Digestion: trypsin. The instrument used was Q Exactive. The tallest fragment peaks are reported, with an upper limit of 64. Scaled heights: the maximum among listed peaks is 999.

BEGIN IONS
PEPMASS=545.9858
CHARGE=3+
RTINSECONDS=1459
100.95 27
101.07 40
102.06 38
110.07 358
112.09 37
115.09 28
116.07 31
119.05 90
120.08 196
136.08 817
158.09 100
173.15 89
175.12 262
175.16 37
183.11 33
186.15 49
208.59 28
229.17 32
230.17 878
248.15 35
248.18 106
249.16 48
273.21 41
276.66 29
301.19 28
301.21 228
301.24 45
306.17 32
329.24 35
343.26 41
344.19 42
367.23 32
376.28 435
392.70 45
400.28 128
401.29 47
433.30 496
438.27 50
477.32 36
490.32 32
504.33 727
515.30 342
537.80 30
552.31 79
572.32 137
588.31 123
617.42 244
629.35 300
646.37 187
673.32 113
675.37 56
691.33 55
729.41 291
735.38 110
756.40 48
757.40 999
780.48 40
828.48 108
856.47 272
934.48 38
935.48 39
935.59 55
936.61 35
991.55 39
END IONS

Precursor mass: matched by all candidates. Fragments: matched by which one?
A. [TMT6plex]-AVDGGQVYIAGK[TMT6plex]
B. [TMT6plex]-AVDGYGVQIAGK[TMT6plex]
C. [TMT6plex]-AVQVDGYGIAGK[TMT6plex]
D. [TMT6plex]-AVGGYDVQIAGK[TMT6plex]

[TMT6plex]-AVDGGQVYIAGK[TMT6plex] (A). Matches (b and y ions) = 12 for A, 9 for B, 6 for C and 6 for D.

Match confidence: 99%
Identified fragments: 101.07 [Imm-Q], 136.08 [Imm-Y], 230.17 [tag ion], 273.21 [a1+], 301.21 [b1+], 376.28 [y1+], 400.28 [b2+], 433.30 [y2+], 504.33 [y3+], 515.30 [b3+], 572.32 [b4+], 617.42 [y4+], 629.35 [b5+], 729.41 [a6+], 757.40 [b6+], 780.48 [y5+], 828.48 [a7+], 856.47 [b7+]